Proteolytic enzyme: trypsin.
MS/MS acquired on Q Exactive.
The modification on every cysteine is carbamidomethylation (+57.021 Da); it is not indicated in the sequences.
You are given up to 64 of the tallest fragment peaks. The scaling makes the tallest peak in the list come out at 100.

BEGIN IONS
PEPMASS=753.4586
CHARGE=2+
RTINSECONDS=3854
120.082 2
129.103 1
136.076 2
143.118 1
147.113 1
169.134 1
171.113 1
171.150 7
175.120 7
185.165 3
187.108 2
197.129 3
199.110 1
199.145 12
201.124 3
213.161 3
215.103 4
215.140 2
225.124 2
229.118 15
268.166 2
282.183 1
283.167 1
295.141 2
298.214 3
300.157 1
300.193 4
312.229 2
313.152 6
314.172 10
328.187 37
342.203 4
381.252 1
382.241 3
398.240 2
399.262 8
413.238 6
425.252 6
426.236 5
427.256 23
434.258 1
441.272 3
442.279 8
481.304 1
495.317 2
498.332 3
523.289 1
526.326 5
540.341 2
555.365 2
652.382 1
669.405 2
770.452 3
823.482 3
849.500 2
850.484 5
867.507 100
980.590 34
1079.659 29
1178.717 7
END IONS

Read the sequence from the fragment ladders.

Precursor (2+) at m/z 753.4586: neutral mass 1504.903 Da.

y series, reading in from the C-terminus, initial value water plus a proton (19.018):
y1 175.120: +156.102 = R
y 442.279: +267.159 = an open gap
y 555.365: +113.086 = L/I
y 669.405: +114.040 = N
y 770.452: +101.047 = T
y 867.507: +97.055 = P
y 980.590: +113.083 = L/I
y 1079.659: +99.069 = V
Beyond the last y ion, up to the whole peptide (MH+): 426.25 = an open gap

b-ion ladder, read starting at the N-terminus, from a single proton (1.007):
b2 229.118: +228.111 = a mass that would fit D + L/I, or E + V, or M + P
b3 328.187: +99.069 = V
b4 427.256: +99.069 = V
b5 526.326: +99.070 = V

The steps fix (228.111 Da)VVVLPTNL(267.159 Da)R, where a mass stands for residues that they leave open. Leu and Ile weigh the same, so both are written L.

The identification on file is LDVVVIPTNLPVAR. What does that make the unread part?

LD accounts for the 228.111 gap (calc. 228.111).
PVA accounts for the 267.159 gap (calc. 267.158).
Its calculated mass is 1504.898 Da, and the precursor gives 1504.903.

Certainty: confident
Fragment assignments: y1 (175.120), y4 (442.279), y5 (555.365), y6 (669.405), y7 (770.452), y8 (867.507), y8++ (434.258), y9 (980.590), y10 (1079.659), b2 (229.118), b3 (328.187), b4 (427.256), b5 (526.326), y4-NH3 (425.252), y6-NH3 (652.382), y8-H2O (849.500), y8-NH3 (850.484), a2 (201.124), a3 (300.193), a4 (399.262), a5 (498.332), int VA-CO (143.118), int PV-CO (169.134), int VA (171.113), int VV-CO (171.150), int VI-CO (185.165), int DV-CO (187.108), int PV (197.129), int PT (199.110), int VV (199.145), int VI (213.161), int DV (215.103), int PVA (268.166), int PTN-H2O (295.141), int VVV (298.214), int VVI (312.229), int PTN (313.152), int DVV (314.172), int LPVA (381.252), int DVVV (413.238), int IPTN (426.236), int PTNLP (523.289)